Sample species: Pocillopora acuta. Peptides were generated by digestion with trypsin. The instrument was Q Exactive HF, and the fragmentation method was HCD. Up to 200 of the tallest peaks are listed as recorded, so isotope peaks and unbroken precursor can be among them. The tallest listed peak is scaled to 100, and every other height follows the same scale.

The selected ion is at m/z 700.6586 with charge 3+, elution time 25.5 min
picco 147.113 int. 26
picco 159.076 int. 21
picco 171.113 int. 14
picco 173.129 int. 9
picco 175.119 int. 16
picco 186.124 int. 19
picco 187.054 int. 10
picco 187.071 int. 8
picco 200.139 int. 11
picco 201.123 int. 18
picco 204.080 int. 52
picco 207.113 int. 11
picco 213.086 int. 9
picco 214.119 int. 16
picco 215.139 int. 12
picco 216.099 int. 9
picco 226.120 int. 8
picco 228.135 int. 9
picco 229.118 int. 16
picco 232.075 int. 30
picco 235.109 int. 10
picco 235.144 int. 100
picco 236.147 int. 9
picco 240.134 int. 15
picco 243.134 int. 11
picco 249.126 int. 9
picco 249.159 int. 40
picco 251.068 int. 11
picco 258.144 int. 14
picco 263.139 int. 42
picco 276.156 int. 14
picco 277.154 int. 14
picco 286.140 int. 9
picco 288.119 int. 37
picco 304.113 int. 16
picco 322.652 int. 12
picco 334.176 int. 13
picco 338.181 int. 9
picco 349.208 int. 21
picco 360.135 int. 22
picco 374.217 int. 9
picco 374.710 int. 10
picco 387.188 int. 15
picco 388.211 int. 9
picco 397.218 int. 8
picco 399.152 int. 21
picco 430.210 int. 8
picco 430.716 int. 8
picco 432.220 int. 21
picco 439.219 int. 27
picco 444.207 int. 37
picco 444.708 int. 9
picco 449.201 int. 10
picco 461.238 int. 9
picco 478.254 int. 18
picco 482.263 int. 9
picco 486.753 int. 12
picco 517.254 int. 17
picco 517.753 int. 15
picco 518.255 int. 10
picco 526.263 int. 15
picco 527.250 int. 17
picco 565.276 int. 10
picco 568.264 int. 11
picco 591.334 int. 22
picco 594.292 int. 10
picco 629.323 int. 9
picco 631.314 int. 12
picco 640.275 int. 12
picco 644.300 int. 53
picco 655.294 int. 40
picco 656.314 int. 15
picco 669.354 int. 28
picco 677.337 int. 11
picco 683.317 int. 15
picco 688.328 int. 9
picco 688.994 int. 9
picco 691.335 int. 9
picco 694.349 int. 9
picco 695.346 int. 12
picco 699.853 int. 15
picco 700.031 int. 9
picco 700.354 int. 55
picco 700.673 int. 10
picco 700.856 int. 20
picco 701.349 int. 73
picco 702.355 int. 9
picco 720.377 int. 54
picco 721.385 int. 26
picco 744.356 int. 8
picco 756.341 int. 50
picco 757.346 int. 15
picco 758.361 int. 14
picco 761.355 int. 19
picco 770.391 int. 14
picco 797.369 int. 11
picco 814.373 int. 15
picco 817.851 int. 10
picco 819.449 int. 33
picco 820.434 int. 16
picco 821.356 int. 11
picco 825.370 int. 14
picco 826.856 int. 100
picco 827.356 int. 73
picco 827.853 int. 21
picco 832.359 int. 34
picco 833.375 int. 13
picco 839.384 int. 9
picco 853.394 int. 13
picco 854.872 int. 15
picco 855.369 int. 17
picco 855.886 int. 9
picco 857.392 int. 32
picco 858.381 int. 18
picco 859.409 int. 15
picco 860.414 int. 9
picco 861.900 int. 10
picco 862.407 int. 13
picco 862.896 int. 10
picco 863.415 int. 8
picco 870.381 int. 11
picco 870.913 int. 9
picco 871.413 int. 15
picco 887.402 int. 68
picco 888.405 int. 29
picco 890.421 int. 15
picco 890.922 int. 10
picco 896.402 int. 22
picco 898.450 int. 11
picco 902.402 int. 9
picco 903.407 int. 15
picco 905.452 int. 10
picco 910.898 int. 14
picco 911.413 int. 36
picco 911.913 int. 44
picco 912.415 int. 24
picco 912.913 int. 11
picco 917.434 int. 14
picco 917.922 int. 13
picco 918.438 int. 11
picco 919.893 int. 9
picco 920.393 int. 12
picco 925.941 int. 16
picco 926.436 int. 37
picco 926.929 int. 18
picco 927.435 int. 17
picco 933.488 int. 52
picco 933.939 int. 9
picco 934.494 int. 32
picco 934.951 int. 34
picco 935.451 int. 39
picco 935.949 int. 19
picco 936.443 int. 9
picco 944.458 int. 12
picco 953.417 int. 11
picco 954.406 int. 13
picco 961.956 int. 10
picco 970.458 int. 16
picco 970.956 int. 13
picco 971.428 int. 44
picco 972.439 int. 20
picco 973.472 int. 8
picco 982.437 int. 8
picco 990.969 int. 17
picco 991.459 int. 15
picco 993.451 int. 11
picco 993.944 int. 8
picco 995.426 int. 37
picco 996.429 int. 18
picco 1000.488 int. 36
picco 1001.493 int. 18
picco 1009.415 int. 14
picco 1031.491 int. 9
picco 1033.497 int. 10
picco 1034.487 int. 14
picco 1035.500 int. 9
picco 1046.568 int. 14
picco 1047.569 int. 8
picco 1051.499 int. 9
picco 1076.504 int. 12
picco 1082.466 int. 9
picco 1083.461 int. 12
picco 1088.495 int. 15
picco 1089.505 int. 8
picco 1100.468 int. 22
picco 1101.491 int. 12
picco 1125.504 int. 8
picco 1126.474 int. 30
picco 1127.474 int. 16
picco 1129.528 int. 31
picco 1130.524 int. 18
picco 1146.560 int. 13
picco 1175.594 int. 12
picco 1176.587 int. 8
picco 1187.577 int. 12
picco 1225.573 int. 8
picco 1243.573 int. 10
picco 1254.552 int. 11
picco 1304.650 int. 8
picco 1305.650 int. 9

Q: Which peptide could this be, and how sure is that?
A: C(cam)AQLREELENTTSEYEK
Confidence in the match: 99%
Alternatives: n/a

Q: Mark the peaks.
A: y1+ 147.113 | a2+ 204.080 | b2+ 232.075 | y2-H2O+ 258.144 | y2+ 276.156 | b3+ 360.135 | y3+ 439.219 | b7++ 444.207 | b7++ M+1 444.708 | b9++ 565.276 | y4+ 568.264 | b5+ 629.323 | y5+ 655.294 | y6+ 756.341 | y6+ M+1 757.346 | b6+ 758.361 | y13++ 814.373 | y7-H2O+ 839.384 | y7+ 857.392 | a7+ 859.409 | a7+ M+1 860.414 | y14-NH3++ 862.407 | b7-NH3+ 870.381 | y14++ 870.913 | y14++ M+1 871.413 | b7+ 887.402 | b7+ M+1 888.405 | y15-H2O++ 925.941 | y15-NH3++ 926.436 | y15++ 934.951 | y15++ M+1 935.451 | y15++ M+2 935.949 | y8-H2O+ 953.417 | y8-NH3+ 954.406 | y16-NH3++ 961.956 | y16++ 970.458 | y16++ M+1 970.956 | y8+ 971.428 | y8+ M+1 972.439 | b8+ 1000.488 | b8+ M+1 1001.493 | y9-H2O+ 1082.466 | y9-NH3+ 1083.461 | y9+ 1100.468 | b9+ 1129.528 | b9+ M+1 1130.524 | b10-H2O+ 1225.573 | b10+ 1243.573
Further peaks fit a co-eluting peptide: QKHTQAVEELNVELETTK, charge 3, m/z 699.70; its peaks: y3+ 349.208 | y4+ 478.254 | y5+ 591.334 | y6+ 720.377 | y7+ 819.449 | y8+ 933.488 | y9+ 1046.568 | y11+ 1304.650